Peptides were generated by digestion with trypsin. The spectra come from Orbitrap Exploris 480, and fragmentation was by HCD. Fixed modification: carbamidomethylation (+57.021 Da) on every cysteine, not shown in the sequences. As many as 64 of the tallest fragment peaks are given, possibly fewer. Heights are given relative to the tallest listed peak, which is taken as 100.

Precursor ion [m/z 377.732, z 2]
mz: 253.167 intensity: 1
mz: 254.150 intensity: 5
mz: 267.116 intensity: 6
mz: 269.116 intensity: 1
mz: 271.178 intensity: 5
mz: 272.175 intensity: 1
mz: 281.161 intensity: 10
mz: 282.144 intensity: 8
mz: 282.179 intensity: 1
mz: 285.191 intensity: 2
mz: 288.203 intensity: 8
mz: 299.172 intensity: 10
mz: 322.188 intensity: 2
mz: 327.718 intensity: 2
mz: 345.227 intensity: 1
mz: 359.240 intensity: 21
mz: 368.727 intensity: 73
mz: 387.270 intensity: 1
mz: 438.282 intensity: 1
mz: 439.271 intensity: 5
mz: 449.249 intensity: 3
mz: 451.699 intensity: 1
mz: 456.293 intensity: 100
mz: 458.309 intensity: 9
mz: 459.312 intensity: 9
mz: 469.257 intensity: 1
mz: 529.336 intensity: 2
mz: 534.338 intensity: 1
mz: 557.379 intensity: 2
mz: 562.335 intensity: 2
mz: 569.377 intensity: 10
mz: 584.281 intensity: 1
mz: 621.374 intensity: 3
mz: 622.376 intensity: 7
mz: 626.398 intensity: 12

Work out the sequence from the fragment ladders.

Precursor at m/z 377.732 and 2+, hence neutral mass 753.449 Da.

We read the y series from the C-terminus, starting from water plus a proton (19.018):
y2 288.203: +269.185 = a mass that would fit L/I + R
y3 359.240: +71.037 = A
y4 456.293: +97.053 = P
y5 569.377: +113.084 = L/I
y6 626.398: +57.021 = G
Mass difference, last y ion to MH+: 128.06 = Q

So far the sequence reads QGLPA[gap 269.185], with masses in place of the unread parts. L stands for leucine or isoleucine, which have the same mass.

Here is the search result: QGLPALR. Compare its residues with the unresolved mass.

269.185 Da is LR, whose residues add up to 269.185.
Total: 753.450 Da calculated, 753.449 Da from the precursor.

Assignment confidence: firm, 98%
Peak identities: 271.178 a3, 281.161 b3-H2O, 282.144 b3-NH3, 282.179 internal LPA, 285.191 y5++, 288.203 y2, 299.172 b3, 359.240 y3, 368.727 precursor-H2O++, 438.282 y4-H2O, 439.271 y4-NH3, 449.249 b5-H2O, 456.293 y4, 562.335 b6-H2O, 569.377 y5, 626.398 y6